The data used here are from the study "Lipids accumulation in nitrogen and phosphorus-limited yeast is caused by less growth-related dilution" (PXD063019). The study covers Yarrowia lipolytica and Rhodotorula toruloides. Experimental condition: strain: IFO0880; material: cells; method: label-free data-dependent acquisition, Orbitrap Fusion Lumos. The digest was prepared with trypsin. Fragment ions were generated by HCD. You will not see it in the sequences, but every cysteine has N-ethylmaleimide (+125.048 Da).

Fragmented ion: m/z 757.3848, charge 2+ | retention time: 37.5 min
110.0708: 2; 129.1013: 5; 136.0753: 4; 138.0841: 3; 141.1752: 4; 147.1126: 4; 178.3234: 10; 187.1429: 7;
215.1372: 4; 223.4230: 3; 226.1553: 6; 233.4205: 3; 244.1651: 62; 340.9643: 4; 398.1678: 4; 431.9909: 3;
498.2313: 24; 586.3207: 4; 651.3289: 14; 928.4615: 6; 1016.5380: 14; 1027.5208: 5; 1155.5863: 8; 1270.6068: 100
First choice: PREDPVAYVQDPK
Estimated confidence: almost certain
Error: -1.5 ppm; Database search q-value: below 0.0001; Neutral mass: 1512.755 Da; Order taken from the database: P1-D4, P5-Y8
Interpreted peaks:
y1-H2O+	129.1013
immonium Y	136.0753
y1+	147.1126
y2-H2O+	226.1553
y2+	244.1651
b4+	498.2313
y5+	586.3207
b8+	928.4615
y9+	1016.5380
b9+	1027.5208
b10+	1155.5863
b11+	1270.6068